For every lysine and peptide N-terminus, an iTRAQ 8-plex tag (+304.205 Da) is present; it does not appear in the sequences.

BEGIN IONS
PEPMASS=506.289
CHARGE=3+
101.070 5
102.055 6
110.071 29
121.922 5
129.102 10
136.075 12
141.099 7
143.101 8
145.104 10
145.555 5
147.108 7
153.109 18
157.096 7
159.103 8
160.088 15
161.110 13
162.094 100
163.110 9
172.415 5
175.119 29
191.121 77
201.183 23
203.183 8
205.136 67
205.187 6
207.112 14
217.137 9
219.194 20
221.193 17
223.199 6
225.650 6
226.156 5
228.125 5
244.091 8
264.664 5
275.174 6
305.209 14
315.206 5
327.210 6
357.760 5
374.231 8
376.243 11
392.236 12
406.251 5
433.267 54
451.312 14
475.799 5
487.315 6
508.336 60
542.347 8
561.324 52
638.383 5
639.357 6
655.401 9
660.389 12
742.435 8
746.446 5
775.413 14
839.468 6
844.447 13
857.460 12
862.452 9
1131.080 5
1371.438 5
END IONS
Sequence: QQVDSFGK
Match confidence: very strong, 99%
Close rivals: n/a
Modifications: only the fixed ones; Backbone bonds with an ion: 7 of 7; Observed mass: 1515.845 Da
Fragment ions: 101.070 (immonium Q), 226.156 (y1(2+)), 305.209 (whole tag), 433.267 (b1), 451.312 (y1), 508.336 (y2), 561.324 (b2), 638.383 (y3-17), 655.401 (y3), 660.389 (b3), 742.435 (y4), 775.413 (b4), 844.447 (b5-18), 857.460 (y5), 862.452 (b5)

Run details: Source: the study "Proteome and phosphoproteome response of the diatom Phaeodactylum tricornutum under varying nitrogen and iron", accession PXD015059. This sample is of Phaeodactylum tricornutum origin. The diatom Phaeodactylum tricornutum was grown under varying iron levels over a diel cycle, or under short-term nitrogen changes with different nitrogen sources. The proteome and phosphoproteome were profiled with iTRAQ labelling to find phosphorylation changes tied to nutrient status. The sample: material: cells. Digest: trypsin. Run on LTQ Orbitrap Velos.